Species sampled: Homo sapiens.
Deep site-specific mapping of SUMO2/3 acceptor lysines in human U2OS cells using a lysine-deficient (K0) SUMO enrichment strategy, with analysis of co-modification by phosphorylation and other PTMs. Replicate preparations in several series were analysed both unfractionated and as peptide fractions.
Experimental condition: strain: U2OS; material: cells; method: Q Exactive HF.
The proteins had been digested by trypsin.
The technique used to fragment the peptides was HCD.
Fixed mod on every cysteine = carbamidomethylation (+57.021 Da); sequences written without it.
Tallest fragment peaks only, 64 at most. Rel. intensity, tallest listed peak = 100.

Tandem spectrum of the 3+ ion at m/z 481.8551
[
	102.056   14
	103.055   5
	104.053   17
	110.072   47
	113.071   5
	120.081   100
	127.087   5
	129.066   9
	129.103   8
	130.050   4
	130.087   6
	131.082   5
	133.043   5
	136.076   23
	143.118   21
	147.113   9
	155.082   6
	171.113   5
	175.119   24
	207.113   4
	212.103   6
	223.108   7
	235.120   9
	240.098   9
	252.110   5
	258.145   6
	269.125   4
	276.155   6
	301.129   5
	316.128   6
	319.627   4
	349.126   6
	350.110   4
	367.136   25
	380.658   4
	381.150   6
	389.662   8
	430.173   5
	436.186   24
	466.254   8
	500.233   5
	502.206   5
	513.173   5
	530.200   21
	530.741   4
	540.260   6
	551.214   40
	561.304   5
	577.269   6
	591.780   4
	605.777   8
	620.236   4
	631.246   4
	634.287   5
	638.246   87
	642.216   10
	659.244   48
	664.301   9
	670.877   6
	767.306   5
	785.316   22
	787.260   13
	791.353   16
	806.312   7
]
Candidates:
1. DNHYEFSDCEK (0.99)
Calculated mass: 1442.5409 Da
Precursor mass error: +1.8 ppm
Neutral mass: 1442.543 Da
Order taken from the database: D1-H3
Fragment matches: 102.056 -> immonium E, 110.072 -> immonium H, 120.081 -> immonium F, 129.103 -> y1-H2O, 130.087 -> y1-NH3, 133.043 -> immonium C(cam), 136.076 -> immonium Y, 147.113 -> y1, 252.110 -> internal NH, 258.145 -> y2-H2O, 276.155 -> y2, 301.129 -> internal HY, 319.627 -> y5^2+, 349.126 -> b3-H2O, 350.110 -> b3-NH3, 367.136 -> b3, 430.173 -> internal HYE, 436.186 -> y3, 502.206 -> a4, 513.173 -> b4-NH3, 530.200 -> b4, 551.214 -> y4, 620.236 -> y5-H2O, 631.246 -> a5, 638.246 -> y5, 642.216 -> b5-NH3, 659.244 -> b5, 767.306 -> y6-H2O, 785.316 -> y6, 806.312 -> b6